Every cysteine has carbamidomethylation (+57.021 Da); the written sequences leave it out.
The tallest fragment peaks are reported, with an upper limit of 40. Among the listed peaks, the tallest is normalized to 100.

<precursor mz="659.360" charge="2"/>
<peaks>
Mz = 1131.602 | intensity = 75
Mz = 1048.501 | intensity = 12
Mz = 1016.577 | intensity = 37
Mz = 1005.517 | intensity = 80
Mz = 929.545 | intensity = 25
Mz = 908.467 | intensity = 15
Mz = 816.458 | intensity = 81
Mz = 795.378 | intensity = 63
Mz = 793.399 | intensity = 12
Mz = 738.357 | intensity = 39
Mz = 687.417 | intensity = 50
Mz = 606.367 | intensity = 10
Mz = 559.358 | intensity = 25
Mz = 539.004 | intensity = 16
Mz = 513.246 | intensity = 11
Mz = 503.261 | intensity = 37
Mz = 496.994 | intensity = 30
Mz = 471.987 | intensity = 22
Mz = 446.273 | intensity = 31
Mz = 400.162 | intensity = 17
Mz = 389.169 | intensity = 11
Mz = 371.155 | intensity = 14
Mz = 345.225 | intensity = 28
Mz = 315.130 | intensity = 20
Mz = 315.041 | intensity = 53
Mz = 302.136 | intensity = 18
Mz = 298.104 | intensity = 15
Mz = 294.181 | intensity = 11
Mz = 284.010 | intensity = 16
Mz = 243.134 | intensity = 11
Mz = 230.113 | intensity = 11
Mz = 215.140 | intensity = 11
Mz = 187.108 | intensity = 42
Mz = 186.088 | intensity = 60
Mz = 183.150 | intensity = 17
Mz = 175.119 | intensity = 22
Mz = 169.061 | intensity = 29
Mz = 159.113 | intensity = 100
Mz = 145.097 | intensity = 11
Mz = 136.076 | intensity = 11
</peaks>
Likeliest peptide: SVDSLEQLTGIR
Probability: 0.90
Also possible: none found
Mods: none | Calculated mass: 1316.6936 Da | From protein: G-protein coupled receptor-associated sorting protein 2 (GPRASP2, Q96D09) | Protein positions: 690-701 | Species: Homo sapiens | Precursor neutral mass: 1316.705 Da | Order not shown by the fragments: S1-V2, G10-I11
Ions assigned: 159.113 is a2 | 175.119 is y1 | 187.108 is b2 | 215.140 is int. LT | 243.134 is int. LE | 302.136 is b3 | 345.225 is y3 | 371.155 is b4-H2O | 389.169 is b4 | 446.273 is y4 | 559.358 is y5 | 687.417 is y6 | 816.458 is y7 | 929.545 is y8 | 1016.577 is y9 | 1131.602 is y10

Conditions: Taxonomy: Homo sapiens. The experiment used HCD for fragmentation.